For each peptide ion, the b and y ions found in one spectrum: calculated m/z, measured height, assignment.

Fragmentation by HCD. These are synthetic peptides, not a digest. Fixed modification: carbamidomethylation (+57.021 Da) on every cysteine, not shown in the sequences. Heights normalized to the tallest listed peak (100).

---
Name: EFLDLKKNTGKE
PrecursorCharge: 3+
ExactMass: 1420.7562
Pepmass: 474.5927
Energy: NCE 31
mz: [148.060,276.155,277.118,333.177,338.685,402.732,434.225,459.274,516.788,548.267,573.330,637.859,646.864,676.362,804.457,917.541,1032.568]
i: [24,7,9,7,6,23,7,64,100,10,76,14,9,16,7,2,1]
ion: ["y1","y2","b2","y3","y6^2+","y7^2+","y4","y8^2+","y9^2+","y5","y10^2+","b11^2+","y11^2+","y6","y7","y8","y9"]

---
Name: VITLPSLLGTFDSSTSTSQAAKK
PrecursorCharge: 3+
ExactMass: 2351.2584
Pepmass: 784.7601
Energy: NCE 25
mz: [147.113,213.160,314.207,427.292,758.368,814.910,871.452,914.968,963.494,1020.036,1070.560,1095.564,1357.659]
i: [1,15,17,5,7,6,2,4,100,9,52,1,1]
ion: ["y1","b2","b3","b4","y15^2+","y16^2+","y17^2+","y18^2+","y19^2+","y20^2+","y21^2+","y11","y13"]

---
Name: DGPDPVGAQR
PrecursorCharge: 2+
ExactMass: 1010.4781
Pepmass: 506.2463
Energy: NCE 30
mz: [173.056,175.119,270.108,303.178,314.182,371.696,374.215,385.135,420.222,431.236,448.733,482.188,530.305,581.257,627.357,742.384,839.437]
i: [2,3,11,2,29,1,3,11,22,28,4,2,10,3,100,13,3]
ion: ["b2","y1","b3","y2","y6^2+","y7^2+","y3","b4","y8^2+","y4","y9^2+","b5","y5","b6","y6","y7","y8"]

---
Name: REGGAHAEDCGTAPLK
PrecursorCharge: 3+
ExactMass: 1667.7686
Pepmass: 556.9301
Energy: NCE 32
mz: [147.113,260.197,304.649,340.167,357.250,373.697,400.194,404.688,428.287,462.202,471.231,529.334,531.250,542.217,570.728,586.356,608.290,621.252,656.770,679.327,705.297,746.387,761.839,808.370,861.413,923.397,990.456,1061.493,1241.496,1312.533]
i: [32,9,100,35,53,1,3,34,10,37,61,3,2,15,21,14,27,49,65,8,9,20,7,5,29,7,27,28,1,5]
ion: ["y1","y2","b6^2+","b7^2+","y3","y7^2+","b4","b8^2+","y4","b9^2+","b5","y5","y10^2+","b10^2+","b11^2+","y6","b6","b12^2+","b13^2+","b7","b14^2+","y7","b15^2+","b8","y8","b9","y9","y10","b12","b13"]